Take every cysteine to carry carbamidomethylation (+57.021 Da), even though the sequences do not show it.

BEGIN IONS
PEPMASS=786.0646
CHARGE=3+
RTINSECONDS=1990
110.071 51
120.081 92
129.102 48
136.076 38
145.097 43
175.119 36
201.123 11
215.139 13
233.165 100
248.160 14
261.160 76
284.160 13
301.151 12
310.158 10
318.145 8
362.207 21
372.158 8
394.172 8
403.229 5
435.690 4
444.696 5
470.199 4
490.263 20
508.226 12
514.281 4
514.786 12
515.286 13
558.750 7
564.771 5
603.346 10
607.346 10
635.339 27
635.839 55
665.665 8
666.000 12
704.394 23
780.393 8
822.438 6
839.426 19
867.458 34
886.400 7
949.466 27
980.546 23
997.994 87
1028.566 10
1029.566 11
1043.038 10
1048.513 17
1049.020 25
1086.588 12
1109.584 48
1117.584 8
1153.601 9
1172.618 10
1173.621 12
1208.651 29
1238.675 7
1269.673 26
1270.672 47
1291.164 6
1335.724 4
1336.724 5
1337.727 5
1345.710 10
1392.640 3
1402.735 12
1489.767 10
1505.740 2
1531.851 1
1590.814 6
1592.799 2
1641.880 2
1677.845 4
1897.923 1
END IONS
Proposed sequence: FLTPGYSTSGHVELYTISVER, probability 99%
Molecular formula: C107H162N26O34
Monoisotopic mass: 2355.1747 Da
Bonds covered: 17 of 20
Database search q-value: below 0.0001
Source protein: Protein strawberry notch homolog 1 (SBNO1, A3KN83)
Residues: 1164-1184
Protein's organism: Homo sapiens
Measured neutral mass: 2355.172 Da
What each peak is:
ion	m/z
H immonium	110.071
F immonium	120.081
Y immonium	136.076
y1	175.119
internal IS	201.123
internal LT	215.139
a2	233.165
b2	261.160
internal PGY	318.145
b3	362.207
y3	403.229
y4	490.263
y5	603.346
y18 3+	665.665
y18 3+ isotope	666.000
y6	704.394
prec-NH3 3+	780.393
y15 2+	839.426
y7	867.458
y17 2+	949.466
y8	980.546
y18 2+	997.994
y19 2+	1048.513
y19 2+ isotope	1049.020
y9	1109.584
y10	1208.651
y11	1345.710
y12	1402.735
y13	1489.767
y14	1590.814
y15	1677.845
y17	1897.923

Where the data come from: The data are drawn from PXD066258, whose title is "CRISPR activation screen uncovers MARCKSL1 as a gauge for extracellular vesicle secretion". The sample was obtained from Homo sapiens. The study asks how cells balance plasma membrane budding and late endosome fusion in extracellular vesicle release, following up a CRISPRa screen that identified MARCKSL1 as a regulator of CD63 surface display. These runs are gel bands from TurboID proximity biotinylation pull-downs used to find MARCKSL1 interaction partners in human cells. The proteins were cleaved with trypsin. The peptide ions were fragmented by HCD.